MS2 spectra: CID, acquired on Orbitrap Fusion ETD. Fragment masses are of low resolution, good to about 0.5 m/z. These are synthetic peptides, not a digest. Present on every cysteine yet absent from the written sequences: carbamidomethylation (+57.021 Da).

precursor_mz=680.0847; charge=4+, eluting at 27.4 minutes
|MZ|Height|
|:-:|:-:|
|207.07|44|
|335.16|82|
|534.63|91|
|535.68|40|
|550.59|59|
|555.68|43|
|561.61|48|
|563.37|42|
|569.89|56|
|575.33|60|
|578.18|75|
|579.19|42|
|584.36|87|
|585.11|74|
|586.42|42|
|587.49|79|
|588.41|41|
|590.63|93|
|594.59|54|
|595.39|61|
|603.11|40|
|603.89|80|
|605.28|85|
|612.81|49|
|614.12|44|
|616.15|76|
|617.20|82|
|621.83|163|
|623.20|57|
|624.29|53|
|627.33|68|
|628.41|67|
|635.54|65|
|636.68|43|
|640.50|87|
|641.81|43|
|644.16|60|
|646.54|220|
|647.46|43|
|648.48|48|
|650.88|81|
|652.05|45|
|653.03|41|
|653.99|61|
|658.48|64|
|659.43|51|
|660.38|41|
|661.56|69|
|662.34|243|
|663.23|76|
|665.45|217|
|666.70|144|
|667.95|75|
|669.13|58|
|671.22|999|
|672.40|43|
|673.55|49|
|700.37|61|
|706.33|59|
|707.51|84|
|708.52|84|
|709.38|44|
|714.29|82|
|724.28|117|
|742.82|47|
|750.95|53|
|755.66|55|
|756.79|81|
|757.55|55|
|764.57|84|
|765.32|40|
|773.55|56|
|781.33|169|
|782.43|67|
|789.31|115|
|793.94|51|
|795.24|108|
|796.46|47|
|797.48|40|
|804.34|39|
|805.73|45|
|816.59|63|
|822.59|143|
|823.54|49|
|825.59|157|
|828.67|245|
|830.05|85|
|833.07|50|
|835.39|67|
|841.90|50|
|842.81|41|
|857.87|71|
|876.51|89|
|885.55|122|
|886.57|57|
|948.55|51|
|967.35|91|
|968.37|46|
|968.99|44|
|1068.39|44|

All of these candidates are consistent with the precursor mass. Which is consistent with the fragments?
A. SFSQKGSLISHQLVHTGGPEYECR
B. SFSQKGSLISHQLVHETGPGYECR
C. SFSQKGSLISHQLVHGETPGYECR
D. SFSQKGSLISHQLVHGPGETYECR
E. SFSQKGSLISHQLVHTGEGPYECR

Option: E; peptide: SFSQKGSLISHQLVHTGEGPYECR. Matched b and y fragment ions: 29 for A, 29 for B, 31 for C, 27 for D and 33 for E.

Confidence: high, 99%
Ion assignments: 335.16: y2 | 627.33: y4 | 724.28: y5 | 781.33: y6 | 967.35: y8 | 1068.39: y9 | 534.63: y9^2 | 885.55: y15^2 | 590.63: y15^3 | 714.29: y19^3 | 828.67: y22^3 | 578.18: b5 | 835.39: b8 | 948.55: b9 | 650.88: b12^2 | 707.51: b13^2 | 825.59: b15^2 | 646.54: b18^3 | 665.45: b19^3 | 795.24: b22^3 | 617.20: b6-H2O | 207.07: a2 | 756.79: b14^2 or y20^3 | 782.43: y6+i | 968.37: y8+i